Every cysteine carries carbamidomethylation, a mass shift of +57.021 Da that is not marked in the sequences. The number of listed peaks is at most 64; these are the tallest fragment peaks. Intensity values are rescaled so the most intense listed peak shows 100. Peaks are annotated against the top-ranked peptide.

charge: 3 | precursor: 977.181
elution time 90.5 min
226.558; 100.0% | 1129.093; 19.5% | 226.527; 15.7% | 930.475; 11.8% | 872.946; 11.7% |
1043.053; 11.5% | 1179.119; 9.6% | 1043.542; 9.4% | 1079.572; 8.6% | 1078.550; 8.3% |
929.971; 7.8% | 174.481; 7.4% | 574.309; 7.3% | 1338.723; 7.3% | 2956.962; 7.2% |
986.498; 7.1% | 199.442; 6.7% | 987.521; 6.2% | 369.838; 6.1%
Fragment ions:
872.946,y16(2+)
929.971,y17(2+)
986.498,y18(2+)
1043.053,y19(2+)
1078.550,y20(2+)
1129.093,y21(2+)
574.309,b7
930.475,y17(2+) iso1
First choice: AALGGGFVTALINPTGEDNRITDVASLEK [good]
Monoisotopic mass: 2928.5193 Da
Matched intensity: 32%
Bond coverage: 7 of 28
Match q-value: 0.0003
Protein: Uncharacterized protein (FOMPIDRAFT_100664, S8F3K6)
Protein positions: 1580-1608
Observed mass: 2928.521 Da

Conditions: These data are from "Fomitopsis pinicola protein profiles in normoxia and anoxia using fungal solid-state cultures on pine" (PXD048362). The sample derives from Fomitopsis pinicola. Proteins were subjected to digestion with trypsin. Tandem mass spectra were obtained on Orbitrap Exploris 480.